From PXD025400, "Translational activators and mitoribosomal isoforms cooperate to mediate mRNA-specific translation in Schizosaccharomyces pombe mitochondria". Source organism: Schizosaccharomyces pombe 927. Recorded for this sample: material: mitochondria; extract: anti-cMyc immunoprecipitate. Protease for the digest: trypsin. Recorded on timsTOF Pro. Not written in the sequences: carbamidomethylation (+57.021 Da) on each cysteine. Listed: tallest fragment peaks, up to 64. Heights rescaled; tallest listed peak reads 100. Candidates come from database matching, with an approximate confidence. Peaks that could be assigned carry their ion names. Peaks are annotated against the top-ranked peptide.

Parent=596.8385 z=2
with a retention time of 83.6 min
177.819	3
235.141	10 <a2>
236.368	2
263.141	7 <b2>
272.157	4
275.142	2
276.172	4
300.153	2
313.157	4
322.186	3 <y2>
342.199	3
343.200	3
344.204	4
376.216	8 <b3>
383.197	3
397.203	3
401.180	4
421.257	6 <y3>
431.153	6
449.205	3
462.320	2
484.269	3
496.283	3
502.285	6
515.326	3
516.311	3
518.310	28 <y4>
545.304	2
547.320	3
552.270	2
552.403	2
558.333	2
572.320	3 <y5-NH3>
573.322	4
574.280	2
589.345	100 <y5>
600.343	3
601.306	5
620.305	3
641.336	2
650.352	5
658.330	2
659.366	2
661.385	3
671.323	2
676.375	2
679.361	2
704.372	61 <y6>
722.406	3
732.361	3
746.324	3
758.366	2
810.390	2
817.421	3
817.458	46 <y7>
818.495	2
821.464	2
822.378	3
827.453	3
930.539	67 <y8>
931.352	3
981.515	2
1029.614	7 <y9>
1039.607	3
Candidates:
  YVLLDAPVFR (0.99)
Modified residues: none
Molecular formula: C58H89N13O14
Precursor error: -2.3 ppm
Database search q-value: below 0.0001
Species: Schizosaccharomyces pombe
Residues whose order the peaks leave open: F9-R10